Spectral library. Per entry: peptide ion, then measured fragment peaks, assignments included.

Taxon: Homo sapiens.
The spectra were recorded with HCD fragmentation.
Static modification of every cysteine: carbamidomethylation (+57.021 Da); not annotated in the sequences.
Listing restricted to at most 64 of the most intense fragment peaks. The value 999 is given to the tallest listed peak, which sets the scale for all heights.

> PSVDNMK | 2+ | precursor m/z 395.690
110.072; 66,
114.091; 50,
120.081; 237,
120.086; 21,
126.093; 23,
129.102; 186 (y1-H2O),
130.086; 180 (y1-NH3),
136.076; 56,
137.123; 30,
147.113; 225 (y1),
152.571; 26,
157.097; 191 (a2),
159.113; 30 (int. SV-CO),
173.129; 80,
175.119; 178,
185.092; 95 (b2),
185.165; 70,
187.072; 45,
187.109; 54 (int. SV),
278.153; 63 (y2),
306.049; 39,
317.613; 36,
327.131; 67,
343.208; 45,
346.183; 42,
351.794; 40,
387.797; 54,
388.171; 42,
392.197; 226 (y3),
399.188; 54 (b4),
416.177; 63 (int. SVDN),
450.793; 41,
477.237; 73,
484.292; 59,
490.199; 64 (y4-NH3),
507.224; 202 (y4),
512.544; 46,
568.273; 50,
574.282; 46,
576.307; 65,
586.334; 51,
606.292; 264 (y5),
654.392; 190,
675.311; 63 (y6-H2O),
693.326; 999 (y6),
713.987; 47,
750.168; 46
Conf.: strong, 90%

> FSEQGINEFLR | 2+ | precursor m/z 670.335
101.071; 208 (imm Q),
102.055; 196 (imm E),
105.066; 44,
110.071; 213,
120.081; 999 (imm F),
129.066; 45,
129.102; 38,
130.065; 38,
135.122; 117,
136.076; 254,
143.118; 49 (int. GI-CO),
153.133; 93,
159.091; 132,
162.091; 48,
171.113; 51 (int. GI),
173.092; 32,
175.119; 198 (y1),
177.102; 42,
181.140; 106,
186.124; 127,
187.108; 39,
189.086; 50 (int. SE-CO),
199.071; 48 (int. SE-H2O),
201.123; 87,
207.113; 225 (a2),
212.103; 42,
217.079; 44 (int. SE),
217.098; 187 (b2-H2O),
226.119; 83,
228.133; 33 (int. IN),
235.107; 144 (b2),
239.102; 36,
240.098; 141,
240.166; 34,
242.150; 43,
243.101; 49,
244.093; 40 (int. NE),
288.202; 44 (y2),
297.119; 50 (int. EQG-H2O),
315.130; 41 (int. EQG),
345.140; 40 (int. SEQ),
346.140; 173 (b3-H2O),
381.176; 46,
435.269; 168 (y3),
479.767; 68 (y8-H2O²⁺),
535.765; 36,
564.312; 119 (y4),
661.356; 37,
678.358; 416 (y5),
756.428; 33,
757.431; 79,
791.434; 115 (y6),
799.469; 87,
826.415; 36,
844.456; 36,
848.460; 724 (y7),
912.551; 98,
919.453; 33,
959.495; 150 (y8-NH3),
976.521; 291 (y8),
1087.545; 40 (y9-H2O),
1092.572; 49,
1105.550; 166 (y9),
1192.581; 121 (y10)
Conf.: very strong, 99%

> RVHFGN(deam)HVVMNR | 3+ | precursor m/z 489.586
110.072; 450 (imm H),
112.087; 47 (imm R-NH3),
120.081; 188 (b2-NH3²⁺),
156.077; 69,
157.108; 51 (y1-H2O),
175.119; 149 (y1),
183.124; 43,
209.140; 75 (int. VH-CO),
211.155; 51,
225.098; 49,
237.136; 119 (int. VH),
264.107; 21,
270.655; 44 (b4²⁺),
272.136; 113 (y2-NH3),
289.161; 47 (y2),
299.166; 58 (b5²⁺),
310.114; 21 (int. GN(deam)H),
320.124; 44 (int. FGN(deam)),
356.680; 426 (b6²⁺),
365.240; 49 (a3),
375.225; 27 (b3-H2O),
378.202; 243 (y6²⁺),
393.236; 348 (b3),
402.207; 183,
403.176; 58 (y3-NH3),
410.720; 28,
411.213; 307,
416.204; 193 (b7-H2O²⁺),
420.202; 279 (y3),
425.209; 941 (b7²⁺),
451.740; 54,
457.184; 71 (int. HFGN(deam)),
460.746; 68,
465.735; 21 (b8-H2O²⁺),
467.251; 22,
474.742; 118 (b8²⁺),
480.246; 71,
483.250; 24,
483.583; 356 (precursor-H2O³⁺),
484.577; 24,
502.243; 68 (y4-NH3),
512.310; 25 (a4),
519.271; 999 (y4),
529.256; 26,
540.303; 66 (b4),
569.330; 24 (a5),
597.329; 111 (b5),
598.322; 28,
601.316; 52 (y5-NH3),
614.348; 56,
615.331; 172,
615.820; 76,
618.339; 861 (y5),
640.366; 27,
666.348; 63,
695.328; 59 (b6-NH3),
712.352; 546 (b6),
718.394; 48,
755.399; 269 (y6),
831.401; 116 (b7-H2O),
849.411; 87 (b7),
870.424; 22 (y7),
909.433; 22,
927.446; 45 (y8)
Conf.: very strong, 99%

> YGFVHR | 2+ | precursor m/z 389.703
110.072; 57 (imm H),
119.049; 86,
120.081; 293 (imm F),
136.076; 918 (imm Y),
147.044; 13,
148.076; 49,
167.055; 30,
175.105; 12,
175.119; 220 (y1),
177.102; 57 (int. GF-CO),
193.097; 100 (a2),
205.098; 27 (int. GF),
206.127; 36,
219.149; 45 (int. FV-CO),
221.092; 145 (b2),
223.064; 82,
225.043; 46,
237.134; 26 (int. VH),
247.144; 11 (int. FV),
252.145; 37,
279.661; 90 (y4²⁺),
284.009; 61,
294.166; 15 (y2-H2O),
295.151; 54 (y2-NH3),
299.062; 90,
308.172; 145 (y5²⁺),
312.178; 292 (y2),
313.025; 28,
317.660; 14,
323.138; 11,
368.160; 54 (b3),
381.190; 119 (precursor-NH3²⁺),
394.221; 13 (y3-NH3),
411.247; 361 (y3),
441.223; 34 (int. GFVH),
555.303; 11,
558.315; 348 (y4),
598.311; 61 (y5-NH3),
615.336; 999 (y5),
634.308; 10,
662.307; 15
Conf.: very strong, 98%

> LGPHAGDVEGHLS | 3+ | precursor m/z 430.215
102.056; 160 (imm E),
110.072; 999 (imm H),
120.081; 169,
127.087; 82,
129.103; 152,
130.087; 100,
136.076; 508,
143.118; 126 (a2),
144.081; 242,
147.113; 138,
167.093; 77,
170.060; 92,
171.113; 162 (b2),
175.119; 86,
195.088; 227,
219.134; 77 (y2),
223.108; 102,
235.119; 187,
274.130; 85,
275.125; 135,
278.127; 90,
292.141; 139 (int. GPH),
306.120; 96 (int. EGH-H2O),
308.172; 121 (int. GHL),
310.100; 77,
324.130; 305 (int. EGH),
324.659; 122 (b7²⁺),
356.192; 86 (y3),
360.195; 175,
363.178; 92 (int. GPHA),
385.776; 97,
402.175; 110,
403.788; 449,
407.211; 82,
409.208; 83,
411.757; 118,
413.215; 197 (y4),
421.799; 114,
436.705; 90,
437.215; 139 (int. EGHL),
447.778; 366,
450.702; 119,
465.215; 237,
478.205; 131 (int. PHAGD),
479.213; 255,
511.239; 180 (y10²⁺),
521.757; 101,
524.248; 117 (y5-H2O),
535.226; 143,
535.754; 105 (b11²⁺),
542.257; 231 (y5),
559.766; 82 (y11²⁺),
579.271; 94 (y12-H2O²⁺),
588.277; 217 (y12²⁺),
598.332; 84,
609.326; 87,
648.311; 551 (b7),
696.358; 119,
715.341; 122,
747.379; 121 (b8),
763.338; 80,
813.374; 109 (y8),
820.359; 135,
884.414; 147 (y9)
Conf.: very strong, 99%